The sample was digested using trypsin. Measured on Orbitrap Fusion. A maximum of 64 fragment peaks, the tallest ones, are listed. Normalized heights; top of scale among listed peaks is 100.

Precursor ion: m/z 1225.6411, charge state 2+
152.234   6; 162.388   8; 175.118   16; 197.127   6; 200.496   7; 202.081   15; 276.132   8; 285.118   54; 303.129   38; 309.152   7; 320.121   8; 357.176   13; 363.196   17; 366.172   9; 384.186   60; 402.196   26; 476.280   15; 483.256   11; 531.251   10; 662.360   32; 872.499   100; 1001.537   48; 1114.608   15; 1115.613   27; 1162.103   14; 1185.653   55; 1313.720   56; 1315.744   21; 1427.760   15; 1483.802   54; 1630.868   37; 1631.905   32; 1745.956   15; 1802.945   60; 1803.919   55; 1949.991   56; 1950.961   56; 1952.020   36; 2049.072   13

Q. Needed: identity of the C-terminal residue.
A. Residue: arginine (R).

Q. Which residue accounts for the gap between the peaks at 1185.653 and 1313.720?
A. The peaks are 128.067 apart, matching glutamine (Q) with residue mass 128.059.

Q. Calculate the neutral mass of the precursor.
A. 2449.268 Da, i.e. (m/z − 1.00728) × 2.

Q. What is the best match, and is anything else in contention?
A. SNTVVFGDFGIQALEPIWLTSR
Est. probability: 99%
Next best: n/a

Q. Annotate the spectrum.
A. {"872.499": "y7", "384.186": "b4-18", "1802.945": "y16", "1313.720": "y11", "1949.991": "y17", "1185.653": "y10", "1483.802": "y13", "285.118": "b3-18", "1001.537": "y8", "303.129": "b3", "1630.868": "y14", "662.360": "y5", "402.196": "b4", "363.196": "y3", "175.118": "y1", "1114.608": "y9", "202.081": "b2", "476.280": "y4", "2049.072": "y18", "483.256": "b5-18", "320.121": "int FGD"}

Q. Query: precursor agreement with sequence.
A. Theoretical m/z = 1225.6394, thus error = +1.4 ppm.

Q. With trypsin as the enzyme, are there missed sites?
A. Missed sites: 0.

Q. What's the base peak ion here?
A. The identity of the m/z 872.499 peak is y7: the last 7 residues (PIWLTSR), charge 1+.

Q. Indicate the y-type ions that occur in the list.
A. y1, y3, y4, y5, y7, y8, y9, y10, y11, y13, y14, y16, y17 and y18.